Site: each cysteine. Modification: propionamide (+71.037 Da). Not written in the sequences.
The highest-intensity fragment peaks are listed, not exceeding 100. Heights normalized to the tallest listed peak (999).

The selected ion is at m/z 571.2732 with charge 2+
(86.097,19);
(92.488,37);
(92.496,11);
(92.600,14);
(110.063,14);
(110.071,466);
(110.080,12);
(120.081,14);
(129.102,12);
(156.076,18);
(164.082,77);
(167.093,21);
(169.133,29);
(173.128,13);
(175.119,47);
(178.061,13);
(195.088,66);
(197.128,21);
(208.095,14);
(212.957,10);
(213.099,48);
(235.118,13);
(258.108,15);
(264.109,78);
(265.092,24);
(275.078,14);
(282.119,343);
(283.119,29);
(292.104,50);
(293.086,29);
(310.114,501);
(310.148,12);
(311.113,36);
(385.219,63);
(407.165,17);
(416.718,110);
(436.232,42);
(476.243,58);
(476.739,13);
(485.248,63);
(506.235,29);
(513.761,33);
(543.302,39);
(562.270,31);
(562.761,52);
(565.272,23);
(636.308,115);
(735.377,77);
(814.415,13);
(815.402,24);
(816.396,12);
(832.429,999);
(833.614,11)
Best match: N[+0.9840]GHPVAENFR - high, 99%
Calculated mass: 1140.5312 Da
Mass error: +0.5 ppm
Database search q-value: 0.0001
Organism: Bos taurus
Precursor neutral mass: 1140.532 Da
Peak identities: y1 = 175.119, y3 = 436.232, y4 = 565.272, y5 = 636.308, y6 = 735.377, y7 = 832.429, y7^2 = 416.718, y8^2 = 485.248, y9^2 = 513.761, b3 = 310.114, b4 = 407.165, b5 = 506.235, y5-17^2 = 310.148, y7-18 = 814.415, y7-17 = 815.402, y8-18^2 = 476.243, y8-17^2 = 476.739, b3-18 = 292.104, b3-17 = 293.086, a3 = 282.119, precursor-18^2 = 562.270, precursor-17^2 = 562.761, int(GH-28) = 167.093, int(PV-28) = 169.133, int(GH) = 195.088, int(PV) = 197.128, int(HP) = 235.118, immonium H = 110.071, immonium F = 120.081

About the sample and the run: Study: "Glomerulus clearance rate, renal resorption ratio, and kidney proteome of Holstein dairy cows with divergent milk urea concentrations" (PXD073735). The sample originates from Bos taurus. Sample conditions: strain: German Holstein; material: kidney cortex and medulla; medium: total mixed ration, 15% crude protein. Protease used: trypsin. Recorded on Q Exactive HF.